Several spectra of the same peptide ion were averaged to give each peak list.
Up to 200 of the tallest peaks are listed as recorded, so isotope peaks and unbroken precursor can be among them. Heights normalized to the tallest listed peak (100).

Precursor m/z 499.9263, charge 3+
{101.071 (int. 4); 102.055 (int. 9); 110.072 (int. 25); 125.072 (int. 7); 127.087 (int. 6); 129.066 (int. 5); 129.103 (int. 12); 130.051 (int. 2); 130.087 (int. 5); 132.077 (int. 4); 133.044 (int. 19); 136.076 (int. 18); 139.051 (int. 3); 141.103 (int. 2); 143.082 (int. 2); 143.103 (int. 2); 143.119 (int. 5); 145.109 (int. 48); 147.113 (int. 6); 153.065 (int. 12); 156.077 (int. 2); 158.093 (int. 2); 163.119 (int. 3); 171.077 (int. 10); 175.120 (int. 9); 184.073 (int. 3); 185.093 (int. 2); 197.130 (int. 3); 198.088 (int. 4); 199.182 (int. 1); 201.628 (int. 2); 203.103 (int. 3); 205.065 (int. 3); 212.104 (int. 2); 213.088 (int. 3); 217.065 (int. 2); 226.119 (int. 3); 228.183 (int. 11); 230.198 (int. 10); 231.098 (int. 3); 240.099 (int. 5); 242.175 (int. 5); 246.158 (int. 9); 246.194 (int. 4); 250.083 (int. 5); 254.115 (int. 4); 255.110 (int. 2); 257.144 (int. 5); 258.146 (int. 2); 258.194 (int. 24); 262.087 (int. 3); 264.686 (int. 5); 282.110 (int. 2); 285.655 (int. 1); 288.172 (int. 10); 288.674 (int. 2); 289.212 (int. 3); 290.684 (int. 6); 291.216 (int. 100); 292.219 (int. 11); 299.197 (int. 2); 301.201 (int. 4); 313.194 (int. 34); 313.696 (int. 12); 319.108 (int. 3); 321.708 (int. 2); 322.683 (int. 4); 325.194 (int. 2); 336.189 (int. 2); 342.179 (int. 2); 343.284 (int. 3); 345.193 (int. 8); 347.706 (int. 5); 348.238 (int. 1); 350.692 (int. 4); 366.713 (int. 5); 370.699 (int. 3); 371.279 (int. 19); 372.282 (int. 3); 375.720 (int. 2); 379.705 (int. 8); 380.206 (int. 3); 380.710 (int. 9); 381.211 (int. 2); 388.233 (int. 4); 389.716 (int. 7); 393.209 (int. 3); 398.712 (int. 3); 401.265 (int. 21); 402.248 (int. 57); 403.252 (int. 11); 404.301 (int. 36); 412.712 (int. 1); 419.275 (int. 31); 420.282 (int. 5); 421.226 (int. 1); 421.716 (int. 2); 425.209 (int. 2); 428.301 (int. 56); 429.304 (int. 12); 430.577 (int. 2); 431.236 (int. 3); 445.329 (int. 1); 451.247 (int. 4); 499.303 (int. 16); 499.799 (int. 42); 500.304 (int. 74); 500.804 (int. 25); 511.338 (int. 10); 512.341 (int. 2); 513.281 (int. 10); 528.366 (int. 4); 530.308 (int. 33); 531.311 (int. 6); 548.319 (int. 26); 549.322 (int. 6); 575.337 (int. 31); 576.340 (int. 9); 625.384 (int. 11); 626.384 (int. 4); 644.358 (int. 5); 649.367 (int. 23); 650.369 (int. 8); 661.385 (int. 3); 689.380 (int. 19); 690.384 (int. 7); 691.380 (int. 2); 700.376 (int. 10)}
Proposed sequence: (itraq4)-LIGM(ox)NC(cam)TEQK(itraq4)
Est. probability: 99%
PTMs: an iTRAQ 4-plex tag on the N-terminus, oxidation on M4, carbamidomethylation on C6 and an iTRAQ 4-plex tag on K10
Molecular formula: C56[13C]6H108N16[15N]2O20S2
Bond coverage: 9 of 9
Source protein: Enolase (ENO, Q8IJN7)
Protein positions: 79-88
Taxon: Plasmodium falciparum
Assigned peaks: 291.216 y_1 | 402.248 y_2-17 | 428.301 b_3 | 145.109 cleaved tag | 530.308 y_3-18 | 575.337 b_4 | 419.275 y_2 | 548.319 y_3 | 258.194 b_1 | 649.367 y_4 | 401.265 y_2-18 | 689.380 b_5 | 371.279 b_2 | 133.044 immonium C(cam) | 429.304 b_3 13C | 403.252 y_2-17 13C | 625.384 b_5-64 | 292.219 y_1 13C | 511.338 b_4-64 | 230.198 a_1 | 576.340 b_4 13C | 102.055 immonium E | 650.369 y_4 13C | 690.384 b_5 13C | 531.311 y_3-18 13C | 549.322 y_3 13C | 420.282 y_2 13C | 101.071 immonium Q | 626.384 b_5-64 13C | 231.098 internal TE | 319.108 internal GM(ox)N | 205.065 internal GM(ox) | 661.385 a_5 | 203.103 internal TE-28 | 343.284 a_2 | 213.088 internal TE-18 | 372.282 b_2 13C | 262.087 internal M(ox)N | 201.628 y_2-17^2 | 691.380 b_5 13C2 | 512.341 b_4-64 13C

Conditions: Species sampled: Plasmodium falciparum. Note that fragmentation was by HCD.